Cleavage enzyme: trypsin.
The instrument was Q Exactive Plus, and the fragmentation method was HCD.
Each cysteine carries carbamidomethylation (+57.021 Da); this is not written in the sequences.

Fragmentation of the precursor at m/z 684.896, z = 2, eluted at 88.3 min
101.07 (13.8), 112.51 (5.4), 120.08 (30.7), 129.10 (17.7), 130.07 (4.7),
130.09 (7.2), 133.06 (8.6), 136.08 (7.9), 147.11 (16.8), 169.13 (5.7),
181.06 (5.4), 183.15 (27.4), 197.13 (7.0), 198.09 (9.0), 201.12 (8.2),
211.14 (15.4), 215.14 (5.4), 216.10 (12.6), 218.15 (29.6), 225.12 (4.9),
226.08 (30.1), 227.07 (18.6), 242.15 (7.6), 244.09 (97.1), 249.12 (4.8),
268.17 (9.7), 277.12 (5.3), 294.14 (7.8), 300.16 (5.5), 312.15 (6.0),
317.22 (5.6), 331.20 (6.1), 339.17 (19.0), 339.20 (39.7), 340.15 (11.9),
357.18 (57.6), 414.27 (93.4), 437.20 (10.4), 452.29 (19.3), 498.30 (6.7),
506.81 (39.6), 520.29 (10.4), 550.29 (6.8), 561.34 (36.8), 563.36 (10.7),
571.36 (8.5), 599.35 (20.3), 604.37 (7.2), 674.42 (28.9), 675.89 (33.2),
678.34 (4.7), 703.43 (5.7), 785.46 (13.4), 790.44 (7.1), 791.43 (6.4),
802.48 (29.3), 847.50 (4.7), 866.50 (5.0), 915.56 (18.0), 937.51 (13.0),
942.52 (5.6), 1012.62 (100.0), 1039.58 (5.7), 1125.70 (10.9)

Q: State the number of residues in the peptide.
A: It has 12 residues.

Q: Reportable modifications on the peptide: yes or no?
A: No, there is none to report.

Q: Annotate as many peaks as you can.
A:
m/z 101.07: a1
m/z 120.08: imm. F
m/z 129.10: y1-18
m/z 130.09: y1-17
m/z 147.11: y1
m/z 169.13: internal-PV-28
m/z 183.15: internal-LP-28
m/z 197.13: internal-PV
m/z 201.12: y2-17
m/z 211.14: internal-LP
m/z 216.10: a2
m/z 218.15: y2
m/z 226.08: b2-18
m/z 227.07: b2-17
m/z 242.15: internal-LQ
m/z 244.09: b2
m/z 268.17: internal-PVA
m/z 317.22: y3
m/z 339.17: b3-18
m/z 339.20: internal-PLQ
m/z 340.15: b3-17
m/z 357.18: b3
m/z 414.27: y4
m/z 437.20: b4-17
m/z 452.29: internal-LPLQ
m/z 498.30: y9-17^2+
m/z 506.81: y9^2+
m/z 550.29: b5-17
m/z 561.34: y5
m/z 563.36: y10^2+
m/z 599.35: internal-PLQLF
m/z 674.42: y6
m/z 675.89: prec-18^2+
m/z 678.34: b6-17
m/z 785.46: y7-17
m/z 790.44: b7-18
m/z 791.43: b7-17
m/z 802.48: y7
m/z 915.56: y8
m/z 937.51: b8-18
m/z 1012.62: y9
m/z 1125.70: y10

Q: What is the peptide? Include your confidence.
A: QDLPLQLFPVAK
Confidence: secure, 99%

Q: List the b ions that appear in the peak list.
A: b2 and b3.

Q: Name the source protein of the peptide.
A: Protein translocase subunit SecA (AXG93_2175s1140, A0A176W7D1), residues 505 to 516; the same sequence is also encoded elsewhere (other genes: 1).